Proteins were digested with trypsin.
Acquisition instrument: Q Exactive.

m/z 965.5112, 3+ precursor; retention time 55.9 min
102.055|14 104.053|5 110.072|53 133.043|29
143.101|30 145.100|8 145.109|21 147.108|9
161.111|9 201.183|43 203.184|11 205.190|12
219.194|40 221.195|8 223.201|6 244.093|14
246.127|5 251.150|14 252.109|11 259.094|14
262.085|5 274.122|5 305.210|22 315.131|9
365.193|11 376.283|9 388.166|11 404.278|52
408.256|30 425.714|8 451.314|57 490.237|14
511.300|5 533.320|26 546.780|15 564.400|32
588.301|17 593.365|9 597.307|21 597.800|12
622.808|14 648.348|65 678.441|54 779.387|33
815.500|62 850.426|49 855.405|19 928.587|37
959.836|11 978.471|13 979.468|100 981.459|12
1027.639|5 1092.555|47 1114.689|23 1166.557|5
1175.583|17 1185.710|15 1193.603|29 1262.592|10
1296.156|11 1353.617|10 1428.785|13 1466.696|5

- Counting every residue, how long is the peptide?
  20 residues in total.

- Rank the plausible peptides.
  [iTRAQ8plex]-VEDMAELTC[Carbamidomethyl]LNEASVLHNLK[iTRAQ8plex], confident, 99%

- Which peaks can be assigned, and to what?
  {"y1": 451.314, "y2": 564.400, "y3": 678.441, "y4": 815.500, "y4++": 408.256, "y5": 928.587, "y6": 1027.639, "y7": 1114.689, "y8": 1185.710, "y8++": 593.365, "y10": 1428.785, "b1": 404.278, "b2": 533.320, "b3": 648.348, "b4": 779.387, "b5": 850.426, "b6": 979.468, "b7": 1092.555, "b8": 1193.603, "b9": 1353.617, "b10": 1466.696, "b8-H2O": 1175.583, "a1": 376.283, "parent-NH3+++": 959.836, "int NE": 244.093, "int C[Carbamidomethyl]L-CO": 246.127, "int LH": 251.150, "int HN": 252.109, "int TC[Carbamidomethyl]": 262.085, "int C[Carbamidomethyl]L": 274.122, "int NEA": 315.131, "int LHN": 365.193, "int C[Carbamidomethyl]LN": 388.166, "imm E": 102.055, "imm M": 104.053, "imm H": 110.072, "imm C(cam)": 133.043, "tag ion": 305.210}

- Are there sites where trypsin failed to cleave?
  Missed cleavages: none.

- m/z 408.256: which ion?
  The peak at m/z 408.256 belongs to y4++, i.e. the last 4 residues (HNLK), charge 2+.

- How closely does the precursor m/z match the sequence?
  m/z (calc) = 965.5119; error = -0.7 ppm.